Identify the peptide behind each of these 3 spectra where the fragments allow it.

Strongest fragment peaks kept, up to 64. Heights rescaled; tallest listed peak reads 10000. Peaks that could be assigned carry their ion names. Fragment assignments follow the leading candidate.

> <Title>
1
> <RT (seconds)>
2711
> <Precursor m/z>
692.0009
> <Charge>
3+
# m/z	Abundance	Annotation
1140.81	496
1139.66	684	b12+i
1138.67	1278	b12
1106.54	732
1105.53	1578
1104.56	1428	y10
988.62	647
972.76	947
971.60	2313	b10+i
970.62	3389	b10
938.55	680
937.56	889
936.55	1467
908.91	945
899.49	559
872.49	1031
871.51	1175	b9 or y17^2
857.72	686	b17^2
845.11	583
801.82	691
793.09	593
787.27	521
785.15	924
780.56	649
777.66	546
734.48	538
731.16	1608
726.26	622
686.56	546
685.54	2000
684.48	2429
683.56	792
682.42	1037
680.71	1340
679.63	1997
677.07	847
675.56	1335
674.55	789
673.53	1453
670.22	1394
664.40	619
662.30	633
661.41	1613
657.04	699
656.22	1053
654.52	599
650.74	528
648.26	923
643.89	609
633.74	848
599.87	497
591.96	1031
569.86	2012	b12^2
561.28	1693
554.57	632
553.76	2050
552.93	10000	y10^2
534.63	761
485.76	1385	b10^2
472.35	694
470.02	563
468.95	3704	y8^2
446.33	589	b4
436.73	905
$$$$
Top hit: KGFIGPGVDVPAPDM(+15.99)N(+0.98)TGER - moderate; alternatively KGFIGPGVDVPAP(+15.99)DMN(+0.98)TGER - very low
The doubt is over which residue is modified.

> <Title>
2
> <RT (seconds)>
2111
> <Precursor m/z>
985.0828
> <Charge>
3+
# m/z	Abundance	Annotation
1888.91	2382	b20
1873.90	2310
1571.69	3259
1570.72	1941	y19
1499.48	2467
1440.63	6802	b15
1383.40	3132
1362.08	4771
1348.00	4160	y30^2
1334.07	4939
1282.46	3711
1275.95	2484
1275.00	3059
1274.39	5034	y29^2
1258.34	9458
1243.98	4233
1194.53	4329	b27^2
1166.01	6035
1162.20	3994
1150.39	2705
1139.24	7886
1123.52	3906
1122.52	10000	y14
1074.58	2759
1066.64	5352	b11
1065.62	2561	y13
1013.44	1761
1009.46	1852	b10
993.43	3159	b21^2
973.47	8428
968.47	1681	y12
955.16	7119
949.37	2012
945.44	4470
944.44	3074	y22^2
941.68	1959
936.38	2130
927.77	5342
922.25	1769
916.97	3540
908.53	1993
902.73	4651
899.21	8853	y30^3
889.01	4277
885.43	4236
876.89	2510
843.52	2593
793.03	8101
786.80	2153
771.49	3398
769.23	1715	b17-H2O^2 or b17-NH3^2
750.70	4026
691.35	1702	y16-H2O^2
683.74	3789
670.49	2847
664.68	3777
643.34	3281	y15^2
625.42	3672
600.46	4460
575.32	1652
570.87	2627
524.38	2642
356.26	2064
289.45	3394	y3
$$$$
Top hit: SGNFGGSRN(+0.98)MGGPYGGGNYGPGGSGGSGGYGGR - moderate; alternatively SGN(+0.98)FGGSRNMGGPYGGGNYGPGGSGGSGGYGGR - very low; alternatively SGNFGGSRNMGGPYGGGN(+0.98)YGPGGSGGSGGYGGR - very low
The doubt is over which residue is modified.

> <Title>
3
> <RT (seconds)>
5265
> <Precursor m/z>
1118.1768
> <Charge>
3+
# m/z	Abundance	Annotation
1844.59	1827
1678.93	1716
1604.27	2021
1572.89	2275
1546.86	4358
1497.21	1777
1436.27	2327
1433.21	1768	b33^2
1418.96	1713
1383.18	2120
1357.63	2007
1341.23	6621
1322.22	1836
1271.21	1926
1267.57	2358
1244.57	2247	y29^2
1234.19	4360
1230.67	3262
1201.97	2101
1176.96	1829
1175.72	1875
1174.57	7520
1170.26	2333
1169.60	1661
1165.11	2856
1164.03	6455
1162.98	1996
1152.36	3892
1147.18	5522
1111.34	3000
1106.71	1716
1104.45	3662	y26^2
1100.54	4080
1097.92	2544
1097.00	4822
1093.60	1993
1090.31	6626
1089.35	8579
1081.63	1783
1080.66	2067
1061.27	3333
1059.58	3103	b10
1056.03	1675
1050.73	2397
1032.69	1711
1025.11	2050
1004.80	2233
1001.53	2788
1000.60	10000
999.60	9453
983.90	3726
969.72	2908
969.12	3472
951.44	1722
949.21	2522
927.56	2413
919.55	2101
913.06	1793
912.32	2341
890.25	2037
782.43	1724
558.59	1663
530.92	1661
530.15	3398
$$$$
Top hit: MADYSTVPPPSSGSAGGGGGGGGGGGVNDAFKDALQ(+0.98)R - very low; alternatively MADYSTVPPPSSGSAGGGGGGGGGGGVN(+0.98)DAFKDALQR - very low
The doubt is over which residue is modified.

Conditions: Taxonomy: Homo sapiens. enzyme=trypsin. Which instrument and fragmentation? LTQ Orbitrap Velos and CID. Fragments were measured at unit resolution, so match them within 0.5 m/z.